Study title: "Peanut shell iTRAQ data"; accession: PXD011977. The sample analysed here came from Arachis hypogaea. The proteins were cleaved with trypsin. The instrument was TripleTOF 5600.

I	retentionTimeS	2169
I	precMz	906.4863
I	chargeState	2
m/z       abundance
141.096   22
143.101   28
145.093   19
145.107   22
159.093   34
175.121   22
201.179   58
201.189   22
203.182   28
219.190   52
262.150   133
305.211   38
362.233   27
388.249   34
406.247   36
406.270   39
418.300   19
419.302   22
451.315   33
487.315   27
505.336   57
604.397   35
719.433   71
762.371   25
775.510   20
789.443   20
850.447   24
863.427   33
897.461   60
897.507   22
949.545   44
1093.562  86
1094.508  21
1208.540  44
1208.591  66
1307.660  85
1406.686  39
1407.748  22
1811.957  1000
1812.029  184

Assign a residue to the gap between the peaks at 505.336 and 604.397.
Gap 99.061: valine (V), residue mass 99.068.

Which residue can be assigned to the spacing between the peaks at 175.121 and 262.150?
The residue matching the gap of 87.029 is serine (S), residue mass 87.032.

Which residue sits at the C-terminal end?
R = arginine.

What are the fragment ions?
175.121 y1, 262.150 y2, 762.371 y7, 863.427 y8, 1208.540 y11, 1406.686 y13, 505.336 b2, 604.397 b3, 719.433 b4, 949.545 b6, 487.315 b2-H2O, 897.461 p-H2O++, 1811.957 p, 305.211 tag ion

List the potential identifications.
(itraq8)-TVVDMVTGQLSDSR
Certainty: secure, 99%

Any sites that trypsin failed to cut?
Count: 0.

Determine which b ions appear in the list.
b2, b3, b4 and b6.

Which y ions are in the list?
y1, y2, y7, y8, y11 and y13.